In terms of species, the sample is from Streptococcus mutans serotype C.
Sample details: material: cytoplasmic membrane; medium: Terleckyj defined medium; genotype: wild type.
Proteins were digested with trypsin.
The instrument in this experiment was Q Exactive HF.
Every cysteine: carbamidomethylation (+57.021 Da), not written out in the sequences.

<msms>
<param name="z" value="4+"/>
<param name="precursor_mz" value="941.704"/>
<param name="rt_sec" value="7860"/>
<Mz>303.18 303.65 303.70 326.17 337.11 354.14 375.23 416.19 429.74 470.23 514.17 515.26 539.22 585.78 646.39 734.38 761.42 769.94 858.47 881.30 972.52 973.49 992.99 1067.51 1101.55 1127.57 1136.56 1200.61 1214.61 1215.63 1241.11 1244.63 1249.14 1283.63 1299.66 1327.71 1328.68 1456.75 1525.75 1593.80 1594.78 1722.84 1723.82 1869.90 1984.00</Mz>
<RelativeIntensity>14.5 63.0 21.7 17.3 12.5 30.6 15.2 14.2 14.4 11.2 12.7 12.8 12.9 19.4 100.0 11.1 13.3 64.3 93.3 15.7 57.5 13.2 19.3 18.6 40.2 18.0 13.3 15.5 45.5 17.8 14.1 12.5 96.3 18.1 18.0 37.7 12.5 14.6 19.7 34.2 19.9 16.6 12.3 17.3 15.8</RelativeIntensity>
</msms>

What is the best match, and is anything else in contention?
1) ENQCFSDLTATPFGNVLFEHEILENPDGTISLR	0.99

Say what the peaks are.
[(354.14, "b3-H2O"), (375.23, "y3"), (416.19, "PFGN internal"), (429.74, "y8++"), (514.17, "b4-H2O"), (515.26, "PFGNV internal"), (646.39, "y6"), (761.42, "y7"), (858.47, "y8"), (881.30, "b7"), (972.52, "y9"), (1101.55, "y10"), (1200.61, "y21++"), (1214.61, "y11"), (1249.14, "y22++"), (1299.66, "y23++"), (1327.71, "y12"), (1456.75, "y13"), (1593.80, "y14"), (1722.84, "y15"), (1869.90, "y16")]

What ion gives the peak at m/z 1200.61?
The peak at m/z 1200.61 is the ion y21++, which here means the last 21 residues (FGNVLFEHEILENPDGTISLR), charge 2+.

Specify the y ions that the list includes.
y3, y6, y7, y8, y9, y10, y11, y12, y13, y14, y15, y16, y21, y22 and y23.

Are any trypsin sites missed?
No missed sites.

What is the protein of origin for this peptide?
Polyketide cyclase (IGS65_005685, A0AAX1K058), residues 67 to 99.